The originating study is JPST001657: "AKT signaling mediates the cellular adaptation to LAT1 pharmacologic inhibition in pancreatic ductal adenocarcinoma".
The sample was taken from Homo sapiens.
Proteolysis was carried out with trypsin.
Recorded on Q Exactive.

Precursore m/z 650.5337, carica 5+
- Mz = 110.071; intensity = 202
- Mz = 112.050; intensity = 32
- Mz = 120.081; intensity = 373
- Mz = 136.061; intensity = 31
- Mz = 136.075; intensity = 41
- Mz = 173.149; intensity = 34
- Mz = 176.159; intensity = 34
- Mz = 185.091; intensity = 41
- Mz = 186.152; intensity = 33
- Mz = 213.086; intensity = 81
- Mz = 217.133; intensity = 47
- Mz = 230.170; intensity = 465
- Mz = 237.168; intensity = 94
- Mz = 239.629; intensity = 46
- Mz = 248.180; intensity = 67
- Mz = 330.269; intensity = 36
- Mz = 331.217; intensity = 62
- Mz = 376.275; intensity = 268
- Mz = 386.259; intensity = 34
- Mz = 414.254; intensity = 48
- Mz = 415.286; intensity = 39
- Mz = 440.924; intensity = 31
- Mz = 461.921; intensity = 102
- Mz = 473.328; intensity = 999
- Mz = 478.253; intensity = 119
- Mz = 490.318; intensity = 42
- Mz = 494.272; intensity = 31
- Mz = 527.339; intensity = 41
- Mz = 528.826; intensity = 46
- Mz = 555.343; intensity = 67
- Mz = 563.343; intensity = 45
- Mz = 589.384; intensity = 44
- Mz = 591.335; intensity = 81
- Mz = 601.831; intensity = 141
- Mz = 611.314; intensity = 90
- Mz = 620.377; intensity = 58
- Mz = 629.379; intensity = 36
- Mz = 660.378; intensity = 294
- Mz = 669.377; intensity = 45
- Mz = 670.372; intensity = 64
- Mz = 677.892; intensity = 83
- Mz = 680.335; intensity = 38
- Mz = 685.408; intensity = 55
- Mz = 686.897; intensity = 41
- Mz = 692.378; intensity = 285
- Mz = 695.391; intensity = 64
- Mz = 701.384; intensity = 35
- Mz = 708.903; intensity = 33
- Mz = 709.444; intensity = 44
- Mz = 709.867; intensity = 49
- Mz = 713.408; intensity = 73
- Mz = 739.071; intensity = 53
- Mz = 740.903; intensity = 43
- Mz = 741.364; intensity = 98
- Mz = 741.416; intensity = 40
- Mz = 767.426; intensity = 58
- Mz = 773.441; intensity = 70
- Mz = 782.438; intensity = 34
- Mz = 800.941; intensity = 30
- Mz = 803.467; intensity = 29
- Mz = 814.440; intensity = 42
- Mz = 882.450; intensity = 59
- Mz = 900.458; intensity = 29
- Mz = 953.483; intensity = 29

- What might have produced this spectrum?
  (+229.16)-TM(+15.99)IIS(+79.97)PERLDPFADGGK(+229.16)T(+79.97)PDPK(+229.16) [99%]

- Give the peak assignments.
  120.081 is imm. F, 185.091 is int DP-CO, 213.086 is int DP, 230.170 is intact tag, 237.168 is y2^2+, 331.217 is b1, 376.275 is y1, 414.254 is b2-CH4SO, 415.286 is int GK(+229.16), 473.328 is y2, 478.253 is b2, 527.339 is b3-CH4SO, 563.343 is a3, 591.335 is b3, 611.314 is int PERLD, 620.377 is y8-H3PO4^2+, 677.892 is y9-H3PO4^2+, 685.408 is y4, 692.378 is b10-H3PO4^2+, 713.408 is y10-H3PO4^2+, 740.903 is b11-H3PO4^2+, 741.364 is b10^2+, 773.441 is b5-H3PO4, 814.440 is b12-H3PO4^2+